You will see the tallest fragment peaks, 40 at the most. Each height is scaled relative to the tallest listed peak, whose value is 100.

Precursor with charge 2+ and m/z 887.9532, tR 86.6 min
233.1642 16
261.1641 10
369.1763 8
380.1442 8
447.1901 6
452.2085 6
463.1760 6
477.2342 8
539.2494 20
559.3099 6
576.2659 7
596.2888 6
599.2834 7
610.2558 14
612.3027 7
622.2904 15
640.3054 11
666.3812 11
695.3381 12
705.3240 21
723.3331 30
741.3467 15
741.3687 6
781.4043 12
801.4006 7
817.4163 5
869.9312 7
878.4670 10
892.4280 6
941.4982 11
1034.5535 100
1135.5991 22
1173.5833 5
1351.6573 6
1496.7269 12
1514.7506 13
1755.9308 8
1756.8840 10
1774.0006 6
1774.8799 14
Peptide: FIYDTTPGVDFTSLAK, probability 90%
Precursor error: +5.3 ppm; Matched intensity: 65%; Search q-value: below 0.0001; Protein's organism: Schizosaccharomyces pombe
Fragment annotation: 666.3812: y6 | 781.4043: y7 | 1034.5535: y10 | 1135.5991: y11 | 1351.6573: y13 | 1514.7506: y14 | 261.1641: b2 | 539.2494: b4 | 640.3054: b5 | 741.3467: b6 | 1496.7269: y14-H2O | 622.2904: b5-H2O | 723.3331: b6-H2O | 233.1642: a2 | 612.3027: a5 | 1774.8799: p | 369.1763: int. PGVD | 380.1442: int. YDT

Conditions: The material is from Schizosaccharomyces pombe 927. Sample details: material: mitochondria; extract: anti-cMyc immunoprecipitate. Protease used: trypsin. Spectra from timsTOF Pro.